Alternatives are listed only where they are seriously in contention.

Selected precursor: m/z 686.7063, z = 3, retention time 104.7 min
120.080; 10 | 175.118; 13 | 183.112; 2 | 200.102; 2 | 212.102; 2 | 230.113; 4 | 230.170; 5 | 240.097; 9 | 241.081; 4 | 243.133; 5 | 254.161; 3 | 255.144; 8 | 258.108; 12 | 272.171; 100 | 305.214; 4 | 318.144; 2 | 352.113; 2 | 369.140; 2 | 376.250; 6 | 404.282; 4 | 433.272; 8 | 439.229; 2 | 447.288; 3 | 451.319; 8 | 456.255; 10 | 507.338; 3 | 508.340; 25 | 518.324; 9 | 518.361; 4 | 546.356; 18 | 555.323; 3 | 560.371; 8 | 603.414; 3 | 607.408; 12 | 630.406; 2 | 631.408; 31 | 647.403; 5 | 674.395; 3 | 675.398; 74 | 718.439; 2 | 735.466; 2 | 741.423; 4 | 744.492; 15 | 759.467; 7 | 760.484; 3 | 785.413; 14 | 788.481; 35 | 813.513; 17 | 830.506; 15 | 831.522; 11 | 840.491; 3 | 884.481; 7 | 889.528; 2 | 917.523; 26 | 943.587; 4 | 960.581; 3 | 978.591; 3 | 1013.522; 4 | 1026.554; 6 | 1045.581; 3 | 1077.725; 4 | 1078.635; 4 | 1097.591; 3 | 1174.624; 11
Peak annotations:
m/z 175.12: y1 +R
m/z 272.17: y2 +P
m/z 785.41: y7
m/z 884.48: y8 +V
m/z 1013.52: y9 +E
m/z 376.25: b1 +(tmtpro)-A
m/z 433.27: b2 +G
m/z 546.36: b3 +L
m/z 675.40: b4 +E
m/z 788.48: b5 +L
m/z 917.52: b6 +E
m/z 1045.58: b7 +Q
m/z 1174.62: b8 +E
m/z 254.16: y2-H2O
m/z 255.14: y2-NH3
m/z 518.36: a3
m/z 647.40: a4
m/z 760.48: a5
m/z 889.53: a6
m/z 230.11: int(EQ-CO)
m/z 240.10: int(EQ-H2O)
m/z 243.13: int(LE)
m/z 258.11: int(EQ)
m/z 305.21: intact tag
Top candidate: (tmtpro)-AGLELEQEVVGLEDPR, near certain
Modified residues: a TMTpro tag on the N-terminus; Formula: C83[13C]7H149N21[15N]2O31; Error: +0.3 ppm; Matched intensity: 59%; Bonds covered: 11 of 15; Taxon: Mus musculus; Observed mass: 2057.097 Da; Residues whose order the peaks leave open: V10-D14
Probable second peptide in the scan: (tmtpro)-VNLLSFTGSTQVGK(tmtpro) (3+), giving y1 451.32, y2 508.34, b2 518.32, y3 607.41, b3 631.41, y4 735.47, b4 744.49, b5 831.52, b6 978.59

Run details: The specimen is from Mus musculus. Sample conditions: material: chondrocytes; extract: total protein (unenriched); fraction: 01. Proteolysis: trypsin. For these measurements the instrument was Orbitrap Fusion Lumos.